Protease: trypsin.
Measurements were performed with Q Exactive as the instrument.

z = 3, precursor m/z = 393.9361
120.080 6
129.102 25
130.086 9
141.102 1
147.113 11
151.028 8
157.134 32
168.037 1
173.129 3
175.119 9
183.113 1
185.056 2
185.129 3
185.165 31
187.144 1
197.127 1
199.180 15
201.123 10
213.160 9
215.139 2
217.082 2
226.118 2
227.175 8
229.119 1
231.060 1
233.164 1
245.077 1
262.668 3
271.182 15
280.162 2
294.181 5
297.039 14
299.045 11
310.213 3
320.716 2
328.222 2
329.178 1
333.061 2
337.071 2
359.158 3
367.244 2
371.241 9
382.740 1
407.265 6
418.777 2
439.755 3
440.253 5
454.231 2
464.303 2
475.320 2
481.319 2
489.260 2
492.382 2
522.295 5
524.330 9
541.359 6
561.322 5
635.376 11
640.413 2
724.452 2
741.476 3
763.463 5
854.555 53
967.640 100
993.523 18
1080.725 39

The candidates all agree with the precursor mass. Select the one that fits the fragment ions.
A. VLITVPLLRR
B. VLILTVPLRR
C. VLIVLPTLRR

Best fit: B

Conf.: 99%
Fragment annotation:
173.129  internal-TV-CO
175.119  y1
183.113  internal-TV-H2O
185.165  a2
187.144  internal-LT-CO
197.127  internal-VP
199.180  internal-LI-CO
201.123  internal-TV
213.160  b2
215.139  internal-LT
227.175  internal-LI
262.668  y4-NH3^2+
271.182  y4^2+
310.213  internal-VPL
320.716  y5^2+
328.222  internal-ILT
367.244  internal-PLR
371.241  y6^2+
418.777  y7-H2O^2+
475.320  y8-H2O^2+
524.330  y4-NH3
541.359  y4
724.452  y6-NH3
741.476  y6
854.555  y7
967.640  y8
1080.725  y9